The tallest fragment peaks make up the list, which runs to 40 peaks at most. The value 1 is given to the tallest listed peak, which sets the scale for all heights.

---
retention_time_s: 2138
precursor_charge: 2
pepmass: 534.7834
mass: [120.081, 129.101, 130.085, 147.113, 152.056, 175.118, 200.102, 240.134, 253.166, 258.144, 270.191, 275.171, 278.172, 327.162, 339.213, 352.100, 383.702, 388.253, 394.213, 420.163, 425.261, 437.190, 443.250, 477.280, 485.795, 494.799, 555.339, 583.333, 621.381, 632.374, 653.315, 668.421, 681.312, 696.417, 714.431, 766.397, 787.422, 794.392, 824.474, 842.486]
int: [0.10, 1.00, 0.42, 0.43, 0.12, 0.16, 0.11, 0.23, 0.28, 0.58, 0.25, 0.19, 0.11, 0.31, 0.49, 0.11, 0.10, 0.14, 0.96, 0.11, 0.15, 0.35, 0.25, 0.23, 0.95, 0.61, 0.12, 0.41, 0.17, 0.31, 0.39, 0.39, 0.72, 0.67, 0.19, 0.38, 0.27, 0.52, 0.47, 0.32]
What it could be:
1. LRS(+79.97)PFLQK (almost certain, 99%)
Error: -0.6 ppm | Share of listed intensity explained: 65% | Bonds covered: 5 of 7 | Protein match: Drebrin-like protein (DBNL, Q9UJU6) | Protein positions: 281-288 | Measured neutral mass: 1067.552 Da | Order taken from the database: L1-R2, P4-F5
Peak identities: 120.081 [imm F], 129.101 [y1-H2O], 130.085 [y1-NH3], 147.113 [y1], 253.166 [b2-NH3], 258.144 [y2-NH3], 270.191 [b2], 275.171 [y2], 339.213 [b3-H3PO4], 388.253 [y3], 420.163 [b3-NH3], 437.190 [b3], 485.795 [precursor-H3PO4²⁺], 583.333 [b5-H3PO4], 632.374 [y5], 653.315 [a5], 681.312 [b5], 696.417 [b6-H3PO4], 766.397 [a6], 794.392 [b6], 824.474 [b7-H3PO4]

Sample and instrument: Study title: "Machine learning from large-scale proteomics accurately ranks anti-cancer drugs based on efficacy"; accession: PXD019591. The sample was obtained from Homo sapiens. Recorded for this sample: material: cancer cell line. The proteins had been digested by trypsin. Tandem mass spectra were obtained on Q Exactive Plus.